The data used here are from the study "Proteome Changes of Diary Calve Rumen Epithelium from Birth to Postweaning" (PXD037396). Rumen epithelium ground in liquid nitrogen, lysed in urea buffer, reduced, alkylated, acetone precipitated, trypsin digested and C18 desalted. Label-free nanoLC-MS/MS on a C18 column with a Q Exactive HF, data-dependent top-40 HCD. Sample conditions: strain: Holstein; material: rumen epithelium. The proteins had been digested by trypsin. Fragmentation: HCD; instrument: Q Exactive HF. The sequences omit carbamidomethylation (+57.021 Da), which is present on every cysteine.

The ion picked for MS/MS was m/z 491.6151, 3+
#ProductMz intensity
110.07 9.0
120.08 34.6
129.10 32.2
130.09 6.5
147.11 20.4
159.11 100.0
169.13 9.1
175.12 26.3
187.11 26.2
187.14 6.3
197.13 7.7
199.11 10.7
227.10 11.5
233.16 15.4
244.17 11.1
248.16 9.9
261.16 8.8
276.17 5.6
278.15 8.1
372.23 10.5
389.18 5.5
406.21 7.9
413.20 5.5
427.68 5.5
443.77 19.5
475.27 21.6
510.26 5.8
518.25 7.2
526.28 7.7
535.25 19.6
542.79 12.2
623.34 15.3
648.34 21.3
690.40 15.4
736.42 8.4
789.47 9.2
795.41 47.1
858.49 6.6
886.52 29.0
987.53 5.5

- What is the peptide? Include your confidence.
  FKLPEMNIKPQK
Match probability: 0.99

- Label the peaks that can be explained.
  {"immonium F": 120.08, "y1-H2O": 129.10, "y1-NH3": 130.09, "y1": 147.11, "b2": 276.17, "y3": 372.23, "y9 2+": 542.79, "y7": 858.49, "y8": 987.53}
Further peaks fit a co-eluting peptide: SVFLEQMK (2+), giving b2 187.11, y2 278.15, y3 406.21, y4 535.25, y5 648.34, y6 795.41